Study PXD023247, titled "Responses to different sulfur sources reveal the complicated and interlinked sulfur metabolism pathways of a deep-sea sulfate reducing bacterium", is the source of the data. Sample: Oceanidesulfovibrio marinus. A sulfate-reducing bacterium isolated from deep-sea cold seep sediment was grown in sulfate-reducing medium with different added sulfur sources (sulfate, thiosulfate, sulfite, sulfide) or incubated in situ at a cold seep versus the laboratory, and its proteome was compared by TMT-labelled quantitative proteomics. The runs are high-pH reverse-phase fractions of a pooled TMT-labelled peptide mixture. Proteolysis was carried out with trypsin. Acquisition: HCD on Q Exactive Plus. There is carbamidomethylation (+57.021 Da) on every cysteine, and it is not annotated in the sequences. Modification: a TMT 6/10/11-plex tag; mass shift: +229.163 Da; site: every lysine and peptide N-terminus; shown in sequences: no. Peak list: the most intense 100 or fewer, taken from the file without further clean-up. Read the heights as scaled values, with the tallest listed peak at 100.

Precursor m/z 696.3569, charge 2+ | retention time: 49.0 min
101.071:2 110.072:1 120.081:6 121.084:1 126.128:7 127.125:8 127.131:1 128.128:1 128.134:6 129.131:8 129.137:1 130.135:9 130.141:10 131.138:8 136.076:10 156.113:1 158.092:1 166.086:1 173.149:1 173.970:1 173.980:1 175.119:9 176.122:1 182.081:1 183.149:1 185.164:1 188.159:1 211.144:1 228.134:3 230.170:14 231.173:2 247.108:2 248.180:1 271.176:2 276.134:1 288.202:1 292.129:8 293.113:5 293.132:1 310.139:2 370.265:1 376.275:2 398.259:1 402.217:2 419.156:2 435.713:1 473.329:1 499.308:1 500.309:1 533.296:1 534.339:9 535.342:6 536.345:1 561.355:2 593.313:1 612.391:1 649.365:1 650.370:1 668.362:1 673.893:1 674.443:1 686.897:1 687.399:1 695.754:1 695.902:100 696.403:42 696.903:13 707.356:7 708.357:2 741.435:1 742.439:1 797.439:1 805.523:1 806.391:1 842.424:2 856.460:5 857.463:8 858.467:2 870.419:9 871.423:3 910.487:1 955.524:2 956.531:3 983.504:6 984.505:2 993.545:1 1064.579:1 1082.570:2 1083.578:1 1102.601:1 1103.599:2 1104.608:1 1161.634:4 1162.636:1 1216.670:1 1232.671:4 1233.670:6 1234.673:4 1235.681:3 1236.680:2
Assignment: DFTNYLVQY
Assignment confidence: confident
Modified residues: only the fixed ones | Formula: C63[13C]4H95N12[15N]O19 | Explained intensity: 34% | Cleavages seen: 6 of 8 | Peptide ends: one end was not made by the enzyme | Order not shown by the fragments: D1-T3
Labelled peaks: y1 +Y = 182.081, y2 +Q = 310.139, b3 +DFT = 593.313, b4 +N = 707.356, b5 +Y = 870.419, b6 +L = 983.504, b7 +V = 1082.570, y2-H2O = 292.129, y2-NH3 = 293.113, a5 = 842.424, imm Q = 101.071, imm F = 120.081, imm Y = 136.076, whole tag = 230.170, reporter = 126.128, reporter = 127.125, reporter = 127.131, reporter = 128.128, reporter = 128.134, reporter = 129.131, reporter = 129.137, reporter = 130.135, reporter = 130.141, reporter = 131.138, imm F isotope = 121.084, whole tag isotope = 231.173, y2-H2O isotope = 293.132, b4 isotope = 708.357, b5 isotope = 871.423, b6 isotope = 984.505, b7 isotope = 1083.578